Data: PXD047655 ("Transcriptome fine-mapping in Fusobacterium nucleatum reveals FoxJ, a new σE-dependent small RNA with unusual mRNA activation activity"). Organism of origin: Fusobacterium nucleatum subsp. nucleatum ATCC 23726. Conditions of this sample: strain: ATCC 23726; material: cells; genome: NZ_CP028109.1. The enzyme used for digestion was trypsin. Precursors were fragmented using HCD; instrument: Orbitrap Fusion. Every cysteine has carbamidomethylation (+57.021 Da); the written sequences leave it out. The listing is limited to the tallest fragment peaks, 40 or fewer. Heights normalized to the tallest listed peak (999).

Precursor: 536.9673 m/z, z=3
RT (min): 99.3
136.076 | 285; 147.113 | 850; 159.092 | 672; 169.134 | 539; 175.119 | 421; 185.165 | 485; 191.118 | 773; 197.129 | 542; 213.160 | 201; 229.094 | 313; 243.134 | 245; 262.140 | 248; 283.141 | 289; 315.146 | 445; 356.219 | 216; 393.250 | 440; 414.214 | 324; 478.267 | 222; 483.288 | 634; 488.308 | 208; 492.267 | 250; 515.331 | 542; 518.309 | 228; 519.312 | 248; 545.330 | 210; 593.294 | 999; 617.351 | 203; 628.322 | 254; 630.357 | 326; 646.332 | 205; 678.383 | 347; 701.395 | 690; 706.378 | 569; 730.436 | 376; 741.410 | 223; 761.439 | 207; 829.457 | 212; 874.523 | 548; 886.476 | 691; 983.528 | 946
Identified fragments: 175.12 is y1 +R, 515.33 is y4 +NLL, 630.36 is y5 +D, 701.40 is y6 +A, 829.46 is y7 +Q, 886.48 is y8 +G, 983.53 is y9 +P, 492.27 is y9^2, 213.16 is b2 +IV, 185.17 is a2, 283.14 is int PGQ, 315.15 is int GAW, 414.21 is int VGAW, 159.09 is immonium W
Call: IVGAWVPGQADNLLR (confidence 99%)
Formula: C73H117N21O20
Mass error: +1.1 ppm
Backbone bonds with an ion: 8 of 14
Protein match: Glutaconyl-CoA decarboxylase subunit alpha (gcdA, D5RC23)
Residues: 115-129
Species: Fusobacterium nucleatum